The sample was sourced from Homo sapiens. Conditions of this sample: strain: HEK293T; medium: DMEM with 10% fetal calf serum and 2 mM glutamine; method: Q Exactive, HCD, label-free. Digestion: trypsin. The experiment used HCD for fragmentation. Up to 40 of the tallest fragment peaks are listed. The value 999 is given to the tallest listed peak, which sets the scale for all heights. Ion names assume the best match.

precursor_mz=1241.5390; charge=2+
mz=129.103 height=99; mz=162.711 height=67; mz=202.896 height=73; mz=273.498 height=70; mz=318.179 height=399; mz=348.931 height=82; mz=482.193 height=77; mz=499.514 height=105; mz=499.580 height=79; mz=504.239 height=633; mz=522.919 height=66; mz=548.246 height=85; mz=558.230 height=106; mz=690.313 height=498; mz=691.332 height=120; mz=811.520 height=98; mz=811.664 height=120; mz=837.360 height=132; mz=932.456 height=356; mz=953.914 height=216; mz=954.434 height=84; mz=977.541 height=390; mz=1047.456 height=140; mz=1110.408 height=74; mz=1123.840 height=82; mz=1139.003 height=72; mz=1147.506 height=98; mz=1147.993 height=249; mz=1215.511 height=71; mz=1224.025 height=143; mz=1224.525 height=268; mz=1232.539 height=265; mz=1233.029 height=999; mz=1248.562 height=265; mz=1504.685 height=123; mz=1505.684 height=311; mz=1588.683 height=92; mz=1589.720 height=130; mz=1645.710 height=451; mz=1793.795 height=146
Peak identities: 318.179 y3; 504.239 y5; 690.313 y6; 932.456 y8; 1248.562 y11; 1588.683 y14; 1645.710 y15; 953.914 y17^2; 1147.506 y21^2; 837.360 b8; 129.103 y1-H2O; 1139.003 y21-NH3^2; 558.230 b6-H2O; 1232.539 prec-H2O^2; 1233.029 prec-NH3^2
Candidate peptides: {"STGGSWNFGPQDSNDNKWGEGNK": "probable, 90%"}
Modified residues: none
Monoisotopic mass: 2481.0581 Da
Precursor mass error: +2.1 ppm
Matched intensity: 59%
Observed mass: 2481.063 Da
Stretches of unproven order: S1-T2, G3-W6, N7-F8, P10-D12, S13-D15, N16-K17, G19-E20, G21-K23